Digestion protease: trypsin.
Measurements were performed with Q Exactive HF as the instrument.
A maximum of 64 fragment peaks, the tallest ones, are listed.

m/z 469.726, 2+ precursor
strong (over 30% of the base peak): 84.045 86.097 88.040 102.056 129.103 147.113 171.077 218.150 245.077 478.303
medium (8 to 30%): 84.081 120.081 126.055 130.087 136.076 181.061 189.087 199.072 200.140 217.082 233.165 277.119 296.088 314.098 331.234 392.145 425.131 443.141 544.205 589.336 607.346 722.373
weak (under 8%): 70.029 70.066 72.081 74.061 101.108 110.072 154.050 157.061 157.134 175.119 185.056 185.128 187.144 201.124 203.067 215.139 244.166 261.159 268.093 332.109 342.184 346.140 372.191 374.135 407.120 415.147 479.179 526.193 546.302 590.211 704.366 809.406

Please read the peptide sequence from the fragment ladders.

Converting the precursor at m/z 469.726 (2+) to neutral mass gives 937.437 Da.

Reading the y ions from the C-terminus, with water plus a proton (19.018) as the start:
y1 147.113: +128.095 = K
y2 218.150: +71.037 = A
y3 331.234: +113.084 = L/I
y4 478.303: +147.069 = F
y5 607.346: +129.043 = E
y6 722.373: +115.027 = D
y7 809.406: +87.033 = S
Last y ion to MH+: 129.04 = E

The b ladder begins at 1.007 (a proton) and is read from the N-terminus:
b2 217.082: +216.075 = a gap consistent with C + L/I, or D + T, or E + S
b3 332.109: +115.027 = D

Match = ESDEFIAK, mass (calc.) = 937.439 Da. The ladders do not distinguish L from I.

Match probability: 0.99
Assigned peaks: 147.113 (y1); 218.150 (y2); 331.234 (y3); 478.303 (y4); 607.346 (y5); 722.373 (y6); 809.406 (y7); 217.082 (b2); 332.109 (b3); 129.103 (y1-H2O); 130.087 (y1-NH3); 200.140 (y2-H2O); 201.124 (y2-NH3); 589.336 (y5-H2O); 704.366 (y6-H2O); 199.072 (b2-H2O); 314.098 (b3-H2O); 443.141 (b4-H2O); 590.211 (b5-H2O); 102.056 (a1); 189.087 (a2); 157.134 (int. IA-CO); 185.056 (int. SD-H2O); 185.128 (int. IA); 203.067 (int. SD); 233.165 (int. FI-CO); 245.077 (int. DE); 261.159 (int. FI); 277.119 (int. EF); 374.135 (int. DEF-H2O); 392.145 (int. DEF); 479.179 (int. SDEF); 84.045 (imm E-H2O); 84.081 (imm K-NH3); 86.097 (imm L/I); 88.040 (imm D); 101.108 (imm K); 120.081 (imm F)